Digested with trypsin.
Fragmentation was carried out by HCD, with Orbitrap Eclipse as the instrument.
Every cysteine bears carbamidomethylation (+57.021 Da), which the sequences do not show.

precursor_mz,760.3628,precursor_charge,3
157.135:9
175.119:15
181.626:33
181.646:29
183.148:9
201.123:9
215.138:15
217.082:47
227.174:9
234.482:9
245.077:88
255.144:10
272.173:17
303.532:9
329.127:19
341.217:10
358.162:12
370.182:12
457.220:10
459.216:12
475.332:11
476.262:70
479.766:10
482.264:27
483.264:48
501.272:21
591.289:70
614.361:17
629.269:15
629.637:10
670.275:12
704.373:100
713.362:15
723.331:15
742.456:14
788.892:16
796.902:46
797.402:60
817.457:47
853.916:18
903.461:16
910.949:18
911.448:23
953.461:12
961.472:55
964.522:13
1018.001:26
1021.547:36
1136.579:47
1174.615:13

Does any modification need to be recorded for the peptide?
Yes - deamidation on N11.

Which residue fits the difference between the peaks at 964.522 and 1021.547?
Between the peaks lies a gap of 57.025, matching glycine (G), for which the residue mass is 57.021.

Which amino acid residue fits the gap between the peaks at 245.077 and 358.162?
Taking the difference yields 113.085, in agreement with leucine or isoleucine (L/I), residue mass 113.084.

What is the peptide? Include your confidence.
DELTNNPACKN(+0.98)GFILDGFPR - 99%

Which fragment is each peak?
y(6): 704.373
b(2): 245.077
y(5): 591.289
y(4): 476.262
y(14) 2+ isotope: 797.402
y(17) 2+: 961.472
y(10): 1136.579
y(7): 817.457
a(2): 217.082
y(14) 2+: 796.902
y(9): 1021.547
y(18) 2+: 1018.001
y(16) 2+ isotope: 911.448
internal PAC: 329.127
y(16) 2+: 910.949
y(15) 2+: 853.916
y(2): 272.173
y(1): 175.119
internal LT: 215.138
internal PACKN(+0.98)G: 629.269
y(8): 964.522
b(6)-NH3: 670.275
b(3): 358.162
b(4): 459.216
y(2)-NH3: 255.144
internal PACK: 457.220
internal IL: 227.174

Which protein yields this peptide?
Adenylate kinase (ADK1, P07170), residues 76 to 95.